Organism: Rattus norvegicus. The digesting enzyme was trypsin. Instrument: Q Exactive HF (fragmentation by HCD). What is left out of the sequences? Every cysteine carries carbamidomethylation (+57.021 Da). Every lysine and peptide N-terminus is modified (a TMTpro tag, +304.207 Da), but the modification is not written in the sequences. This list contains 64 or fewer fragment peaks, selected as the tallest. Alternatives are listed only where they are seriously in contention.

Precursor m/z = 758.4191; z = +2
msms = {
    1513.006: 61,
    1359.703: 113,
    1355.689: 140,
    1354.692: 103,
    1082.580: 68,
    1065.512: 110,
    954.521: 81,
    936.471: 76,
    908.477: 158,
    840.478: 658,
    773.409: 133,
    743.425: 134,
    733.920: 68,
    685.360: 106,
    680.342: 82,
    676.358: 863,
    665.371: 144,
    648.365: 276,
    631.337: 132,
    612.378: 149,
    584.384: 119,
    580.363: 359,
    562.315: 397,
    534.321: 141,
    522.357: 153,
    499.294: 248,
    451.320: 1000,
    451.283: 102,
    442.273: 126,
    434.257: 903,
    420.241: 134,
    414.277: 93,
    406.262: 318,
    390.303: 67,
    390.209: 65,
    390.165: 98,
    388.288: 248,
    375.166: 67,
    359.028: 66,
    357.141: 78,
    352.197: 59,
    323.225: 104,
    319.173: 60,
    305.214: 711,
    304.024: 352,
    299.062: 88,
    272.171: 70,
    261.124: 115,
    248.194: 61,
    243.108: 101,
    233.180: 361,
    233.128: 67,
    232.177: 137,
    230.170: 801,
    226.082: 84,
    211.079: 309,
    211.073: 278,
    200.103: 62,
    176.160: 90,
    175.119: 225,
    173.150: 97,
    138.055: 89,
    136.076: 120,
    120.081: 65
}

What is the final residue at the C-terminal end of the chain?
Lysine (K).

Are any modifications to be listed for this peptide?
No, nothing to report.

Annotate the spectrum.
{"y1 +K": 451.320, "y2 +E": 580.363, "y3 +Y": 743.425, "y4 +P": 840.478, "y5 +N": 954.521, "y6 +Q": 1082.580, "b1 +E": 434.257, "b2 +Q": 562.315, "b3 +N": 676.358, "b4 +P": 773.409, "b5 +Y": 936.471, "b6 +E": 1065.512, "a1": 406.262, "a2": 534.321, "a3": 648.365, "a5": 908.477, "int. PY-CO": 233.128, "int. QN": 243.108, "int. PY": 261.124, "int. NPY": 375.166, "int. PYE": 390.165, "immonium Y": 136.076, "intact tag": 305.214}

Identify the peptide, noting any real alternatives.
* EQNPYEK (prob. 99%)

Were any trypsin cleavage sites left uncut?
No site was missed.